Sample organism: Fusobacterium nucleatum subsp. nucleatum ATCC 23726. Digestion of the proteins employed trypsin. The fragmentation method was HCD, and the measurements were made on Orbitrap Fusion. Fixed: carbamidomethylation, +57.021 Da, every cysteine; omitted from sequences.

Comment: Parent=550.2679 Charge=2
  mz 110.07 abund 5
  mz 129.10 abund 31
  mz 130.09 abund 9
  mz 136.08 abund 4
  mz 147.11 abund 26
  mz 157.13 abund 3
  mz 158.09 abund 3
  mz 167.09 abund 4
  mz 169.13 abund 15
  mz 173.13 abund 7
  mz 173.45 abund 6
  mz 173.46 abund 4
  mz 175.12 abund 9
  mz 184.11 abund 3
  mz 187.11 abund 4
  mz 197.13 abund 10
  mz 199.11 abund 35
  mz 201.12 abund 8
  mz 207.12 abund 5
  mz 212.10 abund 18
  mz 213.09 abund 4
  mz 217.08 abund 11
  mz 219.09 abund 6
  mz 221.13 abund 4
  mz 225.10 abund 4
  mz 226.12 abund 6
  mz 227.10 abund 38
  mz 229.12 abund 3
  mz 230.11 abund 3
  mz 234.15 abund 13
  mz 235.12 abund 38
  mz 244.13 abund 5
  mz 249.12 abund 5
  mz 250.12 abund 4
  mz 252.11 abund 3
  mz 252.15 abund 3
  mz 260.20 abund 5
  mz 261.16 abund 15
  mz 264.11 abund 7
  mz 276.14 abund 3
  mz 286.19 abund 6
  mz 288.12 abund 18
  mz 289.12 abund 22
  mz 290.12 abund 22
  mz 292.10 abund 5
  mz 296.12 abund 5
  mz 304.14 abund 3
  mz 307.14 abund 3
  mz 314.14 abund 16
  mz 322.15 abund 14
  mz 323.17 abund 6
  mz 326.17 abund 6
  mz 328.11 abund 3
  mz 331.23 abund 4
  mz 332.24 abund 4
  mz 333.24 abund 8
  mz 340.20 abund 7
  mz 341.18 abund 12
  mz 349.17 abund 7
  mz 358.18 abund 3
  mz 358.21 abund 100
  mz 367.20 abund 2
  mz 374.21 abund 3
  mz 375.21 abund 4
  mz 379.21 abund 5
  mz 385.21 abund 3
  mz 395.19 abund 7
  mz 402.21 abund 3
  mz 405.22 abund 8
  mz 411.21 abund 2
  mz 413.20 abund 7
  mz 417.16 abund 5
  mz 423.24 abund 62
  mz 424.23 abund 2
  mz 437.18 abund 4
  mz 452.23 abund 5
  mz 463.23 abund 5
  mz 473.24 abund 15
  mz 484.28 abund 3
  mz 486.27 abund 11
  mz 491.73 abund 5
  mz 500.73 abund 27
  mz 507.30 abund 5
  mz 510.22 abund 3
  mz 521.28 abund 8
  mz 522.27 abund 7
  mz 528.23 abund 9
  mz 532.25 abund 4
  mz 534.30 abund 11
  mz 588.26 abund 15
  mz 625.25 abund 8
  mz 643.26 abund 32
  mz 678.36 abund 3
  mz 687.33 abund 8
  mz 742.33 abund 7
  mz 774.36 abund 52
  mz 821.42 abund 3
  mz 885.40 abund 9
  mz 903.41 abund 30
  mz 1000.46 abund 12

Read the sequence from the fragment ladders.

Precursor m/z 550.2679 at 2+ works out to 1098.521 Da neutral mass.

y series | from C-terminus | start H2O + H+ (19.018):
y1 147.11: +128.09 = K
y2 261.16: +114.05 = N
y3 358.21: +97.05 = P
y4 473.24: +115.03 = D
y5 588.26: +115.02 = D
y6 687.33: +99.07 = V
y7 774.36: +87.03 = S
y8 903.41: +129.05 = E
y9 1000.46: +97.05 = P
Subtracting the last y ion from MH+: 99.07 = V

The b series is read from the N-terminus and starts from a proton (1.007):
b2 197.13: +196.12 = a gap that fits P + V (order open)
b3 326.17: +129.04 = E
b4 413.20: +87.03 = S
b ion 742.33: +329.13 = a gap, left open
Mass difference, last b ion to MH+ minus H2O: 339.19 = a gap, left open

It matches VPESVDDPNK, which is 1098.519 Da by calculation.

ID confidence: 0.99
Labelled peaks: 129.10 is y1-H2O; 130.09 is y1-NH3; 147.11 is y1; 169.13 is a2; 197.13 is b2; 244.13 is y2-NH3; 261.16 is y2; 296.12 is int(PES-H2O); 314.14 is int(PES); 326.17 is b3; 328.11 is int(DDP); 340.20 is y3-H2O; 341.18 is y3-NH3; 358.21 is y3; 385.21 is a4; 395.19 is b4-H2O; 413.20 is b4; 417.16 is int(SVDD); 473.24 is y4; 491.73 is y9-H2O++; 500.73 is y9++; 528.23 is int(PESVD); 588.26 is y5; 643.26 is int(PESVDD); 687.33 is y6; 742.33 is b7; 774.36 is y7; 885.40 is y8-H2O; 903.41 is y8; 1000.46 is y9